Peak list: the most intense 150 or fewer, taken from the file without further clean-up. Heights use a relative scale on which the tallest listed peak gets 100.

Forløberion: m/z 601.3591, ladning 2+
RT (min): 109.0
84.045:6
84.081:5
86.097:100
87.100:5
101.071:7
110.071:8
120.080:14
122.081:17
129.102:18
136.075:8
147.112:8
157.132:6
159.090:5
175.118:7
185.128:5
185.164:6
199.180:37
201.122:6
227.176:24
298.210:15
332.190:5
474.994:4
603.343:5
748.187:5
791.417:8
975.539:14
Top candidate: ILALSTSLANAK - 99%
Elemental formula: C53H96N14O17 | Calculated monoisotopic mass: 1200.7078 Da | Explained intensity: 75% | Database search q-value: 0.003 | Measured neutral mass: 1200.704 Da | Order taken from the database: S5-T6, S7-A9, N10-A11
Ions assigned: imm K-NH3 at 84.081, imm L/I at 86.097, imm L/I iso1 at 87.100, y1-H2O at 129.102, y1 at 147.112, internal LA-CO at 157.132, internal LA at 185.128, a2 at 199.180, y2-NH3 at 201.122, b2 at 227.176, b3 at 298.210, y3 at 332.190, y6 at 603.343, y8 at 791.417, y10 at 975.539

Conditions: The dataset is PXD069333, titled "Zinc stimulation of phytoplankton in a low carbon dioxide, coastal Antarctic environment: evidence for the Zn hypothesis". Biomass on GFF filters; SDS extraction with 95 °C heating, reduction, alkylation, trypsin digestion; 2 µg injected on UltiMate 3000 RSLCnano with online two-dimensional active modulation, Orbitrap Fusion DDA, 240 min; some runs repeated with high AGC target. Recorded for this sample: organism: marine phytoplankton community (marine metagenome); material: seawater particulate biomass on GFF filter; setting: coastal Antarctic surface ocean, shipboard incubation; treatment: iron. Cleaved with trypsin. The measurements were made on Orbitrap Fusion.